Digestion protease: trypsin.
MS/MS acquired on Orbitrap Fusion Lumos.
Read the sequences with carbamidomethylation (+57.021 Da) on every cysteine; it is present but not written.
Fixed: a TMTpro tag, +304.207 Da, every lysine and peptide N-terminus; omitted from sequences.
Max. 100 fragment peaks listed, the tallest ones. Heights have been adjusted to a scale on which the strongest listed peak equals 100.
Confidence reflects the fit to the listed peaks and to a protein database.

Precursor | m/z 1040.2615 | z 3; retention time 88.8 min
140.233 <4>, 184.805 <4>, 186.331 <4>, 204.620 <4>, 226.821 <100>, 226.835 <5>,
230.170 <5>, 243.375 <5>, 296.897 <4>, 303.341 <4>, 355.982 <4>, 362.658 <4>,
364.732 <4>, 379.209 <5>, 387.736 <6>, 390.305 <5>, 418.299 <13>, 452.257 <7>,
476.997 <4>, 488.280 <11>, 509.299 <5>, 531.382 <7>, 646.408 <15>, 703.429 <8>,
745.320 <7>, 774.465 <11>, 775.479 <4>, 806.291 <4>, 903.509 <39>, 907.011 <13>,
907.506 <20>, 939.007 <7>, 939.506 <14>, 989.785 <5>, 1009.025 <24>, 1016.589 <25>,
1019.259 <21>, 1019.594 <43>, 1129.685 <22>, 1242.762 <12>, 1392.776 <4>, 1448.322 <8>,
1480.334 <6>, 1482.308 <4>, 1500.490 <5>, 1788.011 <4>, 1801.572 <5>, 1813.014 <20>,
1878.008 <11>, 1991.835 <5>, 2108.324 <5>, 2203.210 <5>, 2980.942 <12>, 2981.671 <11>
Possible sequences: {"IIDGAELLIPM(ox)AGLINKEDELAR": 0.90}
Mods: oxidation on M11; Formula: C126[13C]14H238N30[15N]4O42S; Backbone bonds with an ion: 10 of 22; Observed mass: 3117.763 Da
Peaks accounted for: {"a_1": 390.305, "b_1": 418.299, "y_4": 488.280, "b_2": 531.382, "b_3": 646.408, "b_4": 703.429, "b_5": 774.465, "b_6": 903.509, "y_14-CH4SO++": 907.011, "y_14-CH4SO++ isotope": 907.506, "y_14++": 939.007, "y_14++ isotope": 939.506, "b_7": 1016.589, "b_8": 1129.685, "b_9": 1242.762, "y_14-CH4SO": 1813.014}